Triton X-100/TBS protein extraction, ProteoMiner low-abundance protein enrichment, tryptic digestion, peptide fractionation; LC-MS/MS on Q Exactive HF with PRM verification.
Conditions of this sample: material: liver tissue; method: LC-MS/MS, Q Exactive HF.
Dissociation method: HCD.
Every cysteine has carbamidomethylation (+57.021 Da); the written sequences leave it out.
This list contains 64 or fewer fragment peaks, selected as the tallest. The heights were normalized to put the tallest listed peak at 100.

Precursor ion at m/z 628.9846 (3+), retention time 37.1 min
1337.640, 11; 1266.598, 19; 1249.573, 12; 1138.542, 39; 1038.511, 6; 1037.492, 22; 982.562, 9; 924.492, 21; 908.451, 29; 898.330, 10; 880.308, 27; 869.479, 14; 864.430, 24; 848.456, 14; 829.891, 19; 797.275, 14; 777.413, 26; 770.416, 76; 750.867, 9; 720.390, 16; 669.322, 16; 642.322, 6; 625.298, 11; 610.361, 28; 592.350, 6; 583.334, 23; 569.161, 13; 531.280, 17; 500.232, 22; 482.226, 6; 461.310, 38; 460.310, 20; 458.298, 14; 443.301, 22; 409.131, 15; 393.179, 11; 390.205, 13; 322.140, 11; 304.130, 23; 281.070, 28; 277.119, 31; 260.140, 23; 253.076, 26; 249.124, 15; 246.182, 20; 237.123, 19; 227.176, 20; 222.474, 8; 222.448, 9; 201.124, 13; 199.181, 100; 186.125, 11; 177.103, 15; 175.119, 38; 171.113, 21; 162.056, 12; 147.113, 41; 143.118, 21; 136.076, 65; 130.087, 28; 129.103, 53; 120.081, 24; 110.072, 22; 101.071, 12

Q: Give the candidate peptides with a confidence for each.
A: IIGTYAQTEMGHGTHLR
P(correct): 99%

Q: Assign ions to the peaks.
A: {"175.12": "y1", "583.33": "y5", "720.39": "y6", "777.41": "y7", "908.45": "y8", "1037.49": "y9", "1138.54": "y10", "1266.60": "y11", "1337.64": "y12", "669.32": "y12(2+)", "829.89": "y15(2+)", "227.18": "b2", "848.46": "b8", "1249.57": "y11-NH3", "625.30": "y11-NH3(2+)", "199.18": "a2", "304.13": "int GTY-H2O", "322.14": "int GTY", "393.18": "int GTYA", "101.07": "imm. Q", "110.07": "imm. H", "136.08": "imm. Y"}

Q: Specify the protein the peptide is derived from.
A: Peroxisomal acyl-coenzyme A oxidase 1 (ACOX1, Q15067), residues 132 to 148.